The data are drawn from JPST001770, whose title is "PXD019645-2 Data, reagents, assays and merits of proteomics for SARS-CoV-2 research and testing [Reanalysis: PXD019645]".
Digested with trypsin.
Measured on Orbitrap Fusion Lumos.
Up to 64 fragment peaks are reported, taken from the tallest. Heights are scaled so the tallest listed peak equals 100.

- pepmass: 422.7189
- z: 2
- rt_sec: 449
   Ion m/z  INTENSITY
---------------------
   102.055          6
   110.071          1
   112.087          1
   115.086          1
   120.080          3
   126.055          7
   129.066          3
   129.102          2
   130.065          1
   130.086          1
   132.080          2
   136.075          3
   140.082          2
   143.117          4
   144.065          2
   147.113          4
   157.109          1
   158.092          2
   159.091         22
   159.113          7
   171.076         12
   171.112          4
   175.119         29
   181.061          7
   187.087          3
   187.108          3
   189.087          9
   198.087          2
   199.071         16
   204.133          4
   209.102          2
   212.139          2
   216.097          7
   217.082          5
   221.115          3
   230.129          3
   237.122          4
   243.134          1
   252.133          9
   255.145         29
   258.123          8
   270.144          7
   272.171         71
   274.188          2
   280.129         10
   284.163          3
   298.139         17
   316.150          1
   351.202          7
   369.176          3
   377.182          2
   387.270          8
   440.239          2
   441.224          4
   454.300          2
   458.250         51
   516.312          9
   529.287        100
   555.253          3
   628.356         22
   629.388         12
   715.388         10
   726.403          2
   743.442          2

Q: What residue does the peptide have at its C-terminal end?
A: Arginine, R.

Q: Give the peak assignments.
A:
102.055: a1
112.087: imm(R-17)
143.117: VA-28 internal
157.109: y1-18
158.092: y1-17
159.091: imm(W)
159.113: SV-28 internal
171.112: VA internal
175.119: y1
187.108: SV internal
189.087: a2
199.071: b2-18
217.082: b2
230.129: AW-28 internal
255.145: y2-17
258.123: AW internal
272.171: y2
298.139: b3-18
316.150: b3
369.176: b4-18
440.239: y3-18
441.224: y3-17
458.250: y3
529.287: y4
555.253: b5-18
628.356: y5
715.388: y6

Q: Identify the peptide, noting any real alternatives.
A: ESVAWPR
Reliability: 99%